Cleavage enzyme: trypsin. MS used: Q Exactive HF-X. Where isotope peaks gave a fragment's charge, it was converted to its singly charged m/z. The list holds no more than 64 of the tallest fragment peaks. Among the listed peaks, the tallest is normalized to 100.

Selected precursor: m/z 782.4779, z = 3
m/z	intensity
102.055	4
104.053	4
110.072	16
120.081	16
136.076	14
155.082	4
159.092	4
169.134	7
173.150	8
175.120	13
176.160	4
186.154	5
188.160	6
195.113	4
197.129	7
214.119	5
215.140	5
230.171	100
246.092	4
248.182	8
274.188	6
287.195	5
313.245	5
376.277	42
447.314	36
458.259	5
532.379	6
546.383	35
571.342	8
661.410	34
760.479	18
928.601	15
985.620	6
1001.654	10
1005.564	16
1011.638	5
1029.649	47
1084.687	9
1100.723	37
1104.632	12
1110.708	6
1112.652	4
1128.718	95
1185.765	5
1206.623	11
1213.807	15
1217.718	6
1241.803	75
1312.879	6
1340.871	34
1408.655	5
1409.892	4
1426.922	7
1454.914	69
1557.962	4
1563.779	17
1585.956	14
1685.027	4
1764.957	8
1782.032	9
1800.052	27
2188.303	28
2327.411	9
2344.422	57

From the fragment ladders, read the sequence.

Precursor: m/z 782.4779; charge: 3+; neutral mass: 2344.412 Da.

We read the y series from the C-terminus, starting from water plus a proton (19.018):
y1 376.277: +357.259 = K(+229.16)
y2 447.314: +71.037 = A
y3 546.383: +99.069 = V
y4 661.410: +115.027 = D
y5 760.479: +99.069 = V
y7 1005.564: +245.085 = perhaps M + N (order unknown)
y8 1104.632: +99.068 = V
y9 1217.718: +113.086 = L/I
End of the y ladder to MH+: 1127.70 = a stretch of undetermined residues

For the b series, read from the N-terminus and start from a proton (1.007):
b1 287.195: +286.188 = G with the terminal +229.16
b3 458.259: +171.064 = perhaps G + N (order unknown)
b4 571.342: +113.083 = L/I
b5 928.601: +357.259 = K(+229.16)
b6 1029.649: +101.048 = T
b7 1128.718: +99.069 = V
b8 1241.803: +113.085 = L/I
b9 1340.871: +99.068 = V
b10 1454.914: +114.043 = N
b11 1585.956: +131.042 = M
b12 1685.027: +99.071 = V
b13 1800.052: +115.025 = D
Taking water and the last b ion from MH+ leaves 527.36 = a stretch of undetermined residues

So far the sequence reads [TMT6plex]-G<gap 171.064>LK[TMT6plex]TVLVNMVDVAK[TMT6plex], with masses in place of the unread parts. L = Leu or Ile.

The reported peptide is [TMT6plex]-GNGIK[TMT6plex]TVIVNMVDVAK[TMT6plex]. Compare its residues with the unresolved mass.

- NG: calculated 171.064, observed 171.064
Its calculated mass is 2344.412 Da, and the precursor gives 2344.412.

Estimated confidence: 0.99
Marked peaks:
mz,ion
376.277,y1
447.314,y2
546.383,y3
661.410,y4
760.479,y5
1005.564,y7
1104.632,y8
1217.718,y9
287.195,b1
458.259,b3
571.342,b4
928.601,b5
1029.649,b6
1128.718,b7
1241.803,b8
1340.871,b9
1454.914,b10
1585.956,b11
1685.027,b12
1800.052,b13
1011.638,b6-H2O
1110.708,b7-H2O
1782.032,b13-H2O
1001.654,a6
1100.723,a7
1213.807,a8
1312.879,a9
1426.922,a10
1557.962,a11
214.119,internal-VN
246.092,internal-NM
104.053,M immonium
230.171,tag ion